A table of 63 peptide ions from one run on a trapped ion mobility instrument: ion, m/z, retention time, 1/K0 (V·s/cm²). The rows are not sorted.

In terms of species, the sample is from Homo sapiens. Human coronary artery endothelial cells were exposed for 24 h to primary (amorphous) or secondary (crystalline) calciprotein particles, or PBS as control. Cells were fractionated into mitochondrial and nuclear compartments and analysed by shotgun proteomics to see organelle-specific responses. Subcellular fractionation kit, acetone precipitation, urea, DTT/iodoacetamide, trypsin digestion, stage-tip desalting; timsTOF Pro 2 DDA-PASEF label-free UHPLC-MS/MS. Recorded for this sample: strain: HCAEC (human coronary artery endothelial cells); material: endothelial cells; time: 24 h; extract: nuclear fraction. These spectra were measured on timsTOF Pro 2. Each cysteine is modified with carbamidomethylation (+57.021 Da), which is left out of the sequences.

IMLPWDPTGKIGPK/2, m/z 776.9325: 39.2 min, 1/K0 1.032
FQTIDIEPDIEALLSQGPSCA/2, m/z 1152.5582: 53.3 min, 1/K0 1.254
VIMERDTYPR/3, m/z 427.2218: 11.9 min, 1/K0 0.743
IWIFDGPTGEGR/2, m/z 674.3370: 39.2 min, 1/K0 0.963
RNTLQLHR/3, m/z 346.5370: 7.6 min, 1/K0 0.681
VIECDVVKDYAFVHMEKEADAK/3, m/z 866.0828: 29.5 min, 1/K0 1.090
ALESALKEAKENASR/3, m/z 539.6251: 13.0 min, 1/K0 0.840
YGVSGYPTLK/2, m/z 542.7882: 21.6 min, 1/K0 0.863
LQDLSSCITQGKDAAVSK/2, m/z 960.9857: 20.7 min, 1/K0 1.171
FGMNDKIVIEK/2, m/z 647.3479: 22.4 min, 1/K0 0.970
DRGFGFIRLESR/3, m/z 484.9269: 27.2 min, 1/K0 0.790
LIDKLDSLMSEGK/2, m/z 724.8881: 30.3 min, 1/K0 1.029
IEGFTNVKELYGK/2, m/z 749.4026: 26.1 min, 1/K0 1.052
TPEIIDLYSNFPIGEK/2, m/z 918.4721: 47.6 min, 1/K0 1.134
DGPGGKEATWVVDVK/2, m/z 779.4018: 24.6 min, 1/K0 1.017
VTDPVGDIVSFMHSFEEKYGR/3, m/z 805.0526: 51.6 min, 1/K0 1.024
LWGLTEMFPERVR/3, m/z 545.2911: 42.9 min, 1/K0 0.787
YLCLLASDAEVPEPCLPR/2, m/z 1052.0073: 45.0 min, 1/K0 1.189
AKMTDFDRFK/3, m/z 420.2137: 14.3 min, 1/K0 0.736
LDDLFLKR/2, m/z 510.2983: 23.1 min, 1/K0 0.866
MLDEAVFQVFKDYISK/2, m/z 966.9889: 51.0 min, 1/K0 1.225
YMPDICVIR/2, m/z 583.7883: 32.3 min, 1/K0 0.881
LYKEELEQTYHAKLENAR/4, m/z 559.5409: 17.6 min, 1/K0 0.849
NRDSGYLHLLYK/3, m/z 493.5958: 22.3 min, 1/K0 0.794
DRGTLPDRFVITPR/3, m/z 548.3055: 25.1 min, 1/K0 0.870
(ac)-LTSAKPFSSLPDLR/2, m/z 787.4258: 20.3 min, 1/K0 1.096
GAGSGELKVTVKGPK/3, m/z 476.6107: 10.8 min, 1/K0 0.792
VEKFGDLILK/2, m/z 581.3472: 27.7 min, 1/K0 0.929
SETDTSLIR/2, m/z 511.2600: 14.1 min, 1/K0 0.834
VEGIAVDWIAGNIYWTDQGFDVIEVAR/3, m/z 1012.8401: 52.2 min, 1/K0 1.223
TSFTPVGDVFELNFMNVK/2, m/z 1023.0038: 51.6 min, 1/K0 1.163
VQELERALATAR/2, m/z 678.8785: 32.8 min, 1/K0 0.981
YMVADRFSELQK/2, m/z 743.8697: 22.9 min, 1/K0 1.011
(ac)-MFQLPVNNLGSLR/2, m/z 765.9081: 52.1 min, 1/K0 1.035
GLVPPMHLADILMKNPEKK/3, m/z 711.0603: 39.0 min, 1/K0 0.982
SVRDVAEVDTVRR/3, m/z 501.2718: 11.2 min, 1/K0 0.807
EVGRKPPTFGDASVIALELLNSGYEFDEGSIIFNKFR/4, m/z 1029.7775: 52.6 min, 1/K0 1.107
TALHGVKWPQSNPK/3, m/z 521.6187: 13.3 min, 1/K0 0.853
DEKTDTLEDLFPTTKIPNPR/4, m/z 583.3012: 39.1 min, 1/K0 0.865
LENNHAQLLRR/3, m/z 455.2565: 8.6 min, 1/K0 0.757
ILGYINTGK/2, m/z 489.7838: 20.3 min, 1/K0 0.824
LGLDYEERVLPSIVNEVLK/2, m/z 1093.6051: 50.8 min, 1/K0 1.239
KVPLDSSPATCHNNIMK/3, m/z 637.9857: 14.5 min, 1/K0 0.873
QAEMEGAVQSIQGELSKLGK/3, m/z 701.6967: 41.6 min, 1/K0 0.963
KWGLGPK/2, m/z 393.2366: 10.7 min, 1/K0 0.761
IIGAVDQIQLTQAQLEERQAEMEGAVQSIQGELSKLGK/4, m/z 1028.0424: 51.4 min, 1/K0 1.185
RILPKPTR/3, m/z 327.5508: 7.6 min, 1/K0 0.709
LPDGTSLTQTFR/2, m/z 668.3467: 29.0 min, 1/K0 0.954
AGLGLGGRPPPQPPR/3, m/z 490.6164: 19.7 min, 1/K0 0.791
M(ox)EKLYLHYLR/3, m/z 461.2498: 21.0 min, 1/K0 0.773
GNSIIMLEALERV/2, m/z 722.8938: 47.8 min, 1/K0 1.000
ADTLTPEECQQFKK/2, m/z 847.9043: 13.8 min, 1/K0 1.066
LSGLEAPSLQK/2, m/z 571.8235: 21.0 min, 1/K0 0.902
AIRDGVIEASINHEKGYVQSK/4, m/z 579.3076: 19.4 min, 1/K0 0.864
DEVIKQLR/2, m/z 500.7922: 12.6 min, 1/K0 0.852
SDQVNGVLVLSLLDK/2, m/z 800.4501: 48.9 min, 1/K0 1.054
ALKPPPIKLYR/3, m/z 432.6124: 20.6 min, 1/K0 0.822
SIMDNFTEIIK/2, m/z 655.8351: 44.9 min, 1/K0 0.951
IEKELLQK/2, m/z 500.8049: 16.7 min, 1/K0 0.841
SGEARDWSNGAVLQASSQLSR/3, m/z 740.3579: 31.0 min, 1/K0 0.900
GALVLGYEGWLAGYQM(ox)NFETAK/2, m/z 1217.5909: 49.4 min, 1/K0 1.290
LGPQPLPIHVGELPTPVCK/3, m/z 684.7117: 40.2 min, 1/K0 0.856
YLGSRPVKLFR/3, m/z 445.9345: 17.0 min, 1/K0 0.792